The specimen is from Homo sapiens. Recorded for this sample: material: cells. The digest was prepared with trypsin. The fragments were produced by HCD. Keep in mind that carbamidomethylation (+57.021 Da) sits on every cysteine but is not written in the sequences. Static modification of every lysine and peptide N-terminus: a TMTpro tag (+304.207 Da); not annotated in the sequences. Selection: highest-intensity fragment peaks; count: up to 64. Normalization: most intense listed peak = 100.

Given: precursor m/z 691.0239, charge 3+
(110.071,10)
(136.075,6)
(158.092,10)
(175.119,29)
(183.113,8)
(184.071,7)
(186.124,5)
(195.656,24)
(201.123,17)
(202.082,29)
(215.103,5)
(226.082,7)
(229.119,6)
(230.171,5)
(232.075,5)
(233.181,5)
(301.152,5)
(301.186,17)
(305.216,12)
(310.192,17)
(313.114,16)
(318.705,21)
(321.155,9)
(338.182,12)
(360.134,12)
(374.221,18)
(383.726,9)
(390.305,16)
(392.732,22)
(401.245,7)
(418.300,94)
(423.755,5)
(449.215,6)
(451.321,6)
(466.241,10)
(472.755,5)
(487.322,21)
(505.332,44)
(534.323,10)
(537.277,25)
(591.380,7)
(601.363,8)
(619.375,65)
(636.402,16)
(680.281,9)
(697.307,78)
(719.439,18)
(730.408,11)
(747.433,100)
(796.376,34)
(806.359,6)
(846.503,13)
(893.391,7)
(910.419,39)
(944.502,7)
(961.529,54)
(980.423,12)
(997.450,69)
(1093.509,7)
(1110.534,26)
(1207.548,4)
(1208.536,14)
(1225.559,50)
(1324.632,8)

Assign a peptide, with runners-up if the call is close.
ISNQVDLSNVCAQYR
Match probability: 0.99

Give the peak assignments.
mz,ion
747.433,b4
418.300,b1
697.307,y5
997.450,y8
619.375,b3
961.529,b6
1225.559,y10
505.332,b2
910.419,y7
796.376,y6
175.119,y1
202.082,int SN
1110.534,y9
537.277,y4
487.322,b2-H2O
719.439,a4
201.123,int LS
390.305,a1
1208.536,y10-NH3
846.503,b5
305.216,whole tag
338.182,y2
360.134,int CAQ
980.423,y8-NH3
730.408,b4-NH3
466.241,y3
158.092,y1-NH3
680.281,y5-NH3
321.155,y2-NH3
1324.632,y11
601.363,b3-H2O
183.113,int LS-H2O
184.071,int SN-H2O
944.502,b6-NH3
1093.509,y9-NH3
591.380,a3
893.391,y7-NH3
229.119,int DL
449.215,y3-NH3
136.075,imm(Y)
301.152,int SNV
232.075,int CA
215.103,int VD
1207.548,y10-H2O

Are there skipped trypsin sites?
None.

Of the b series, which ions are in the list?
b1, b2, b3, b4, b5 and b6.

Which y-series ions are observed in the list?
y1, y2, y3, y4, y5, y6, y7, y8, y9, y10 and y11.

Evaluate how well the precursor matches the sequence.
m/z calculated: 691.0236. Resulting error: +0.5 ppm.